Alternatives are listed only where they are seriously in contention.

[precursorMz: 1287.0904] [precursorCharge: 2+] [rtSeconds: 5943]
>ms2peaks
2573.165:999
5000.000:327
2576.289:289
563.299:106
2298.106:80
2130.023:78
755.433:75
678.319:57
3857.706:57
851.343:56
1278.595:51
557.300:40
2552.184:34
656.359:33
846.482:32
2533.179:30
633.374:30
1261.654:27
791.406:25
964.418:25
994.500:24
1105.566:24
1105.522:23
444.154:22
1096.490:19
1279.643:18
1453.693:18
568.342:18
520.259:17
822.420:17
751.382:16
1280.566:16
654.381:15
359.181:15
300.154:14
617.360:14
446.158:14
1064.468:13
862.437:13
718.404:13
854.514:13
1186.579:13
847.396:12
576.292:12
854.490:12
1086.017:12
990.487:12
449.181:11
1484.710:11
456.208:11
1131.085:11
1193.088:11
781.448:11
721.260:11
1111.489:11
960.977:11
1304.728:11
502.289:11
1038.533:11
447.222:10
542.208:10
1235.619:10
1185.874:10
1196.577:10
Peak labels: 444.154 [b4]; 563.299 [y4]; 678.319 [y5]; 791.406 [y6]; 851.343 [b7]; 862.437 [y7]; 964.418 [b8]; 990.487 [y8]; 1105.522 [y9]; 1111.489 [b9]; 1278.595 [prec-NH3++]; 2130.023 [y17]; 2298.106 [y19]; 2573.165 [prec]
Proposed peptide: C(+57.02)DPAPFYLFDEIDQALDPQYR
P(correct): 0.99
Monoisotopic mass: 2572.1580 Da; Precursor error: +3.2 ppm; Matched intensity: 51%; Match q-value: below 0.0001; Observed mass: 2572.166 Da; Order taken from the database: C1-D2, P3-A4, P5-Y7, D10-I12, P18-R21

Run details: Species sampled: Adineta vaga. Experimental condition: material: whole animal soluble protein extract. Cleaved with trypsin. These spectra were measured on timsTOF Pro.